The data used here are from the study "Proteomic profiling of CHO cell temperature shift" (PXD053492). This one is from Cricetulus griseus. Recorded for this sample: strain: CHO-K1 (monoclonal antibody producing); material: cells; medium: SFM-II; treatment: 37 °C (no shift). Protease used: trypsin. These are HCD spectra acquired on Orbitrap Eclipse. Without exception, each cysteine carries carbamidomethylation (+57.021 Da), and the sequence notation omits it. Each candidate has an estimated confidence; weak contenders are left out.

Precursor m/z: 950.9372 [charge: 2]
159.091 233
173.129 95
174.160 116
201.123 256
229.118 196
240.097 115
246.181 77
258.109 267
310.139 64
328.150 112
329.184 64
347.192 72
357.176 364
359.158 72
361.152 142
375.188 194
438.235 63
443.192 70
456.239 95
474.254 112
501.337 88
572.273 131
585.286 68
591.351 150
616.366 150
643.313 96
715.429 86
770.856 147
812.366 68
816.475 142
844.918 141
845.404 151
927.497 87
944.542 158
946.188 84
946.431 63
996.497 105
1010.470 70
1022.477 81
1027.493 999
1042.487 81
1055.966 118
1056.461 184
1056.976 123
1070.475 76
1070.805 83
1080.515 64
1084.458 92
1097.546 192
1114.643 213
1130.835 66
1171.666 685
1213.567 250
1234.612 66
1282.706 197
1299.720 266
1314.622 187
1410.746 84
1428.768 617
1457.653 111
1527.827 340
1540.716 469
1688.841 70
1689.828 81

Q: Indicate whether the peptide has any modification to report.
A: Nope.

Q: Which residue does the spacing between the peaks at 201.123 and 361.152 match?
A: The match is cysteine (C) with carbamidomethylation: gap 160.029, residue mass 160.031.

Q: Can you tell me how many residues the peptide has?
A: Residues: 16.

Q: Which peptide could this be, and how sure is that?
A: {"SLCPETWPTWAGRPQD": "confident, 99%"}

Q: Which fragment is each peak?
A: 159.091 imm W; 173.129 a2+; 201.123 b2+; 310.139 int. PET-H2O; 328.150 int. PET; 359.158 y3+; 361.152 b3+; 572.273 y5+; 643.313 y6+; 770.856 y13++; 812.366 y7-NH3+; 1010.470 y9-NH3+; 1027.493 y9+; 1213.567 y10+; 1314.622 y11+; 1540.716 y13+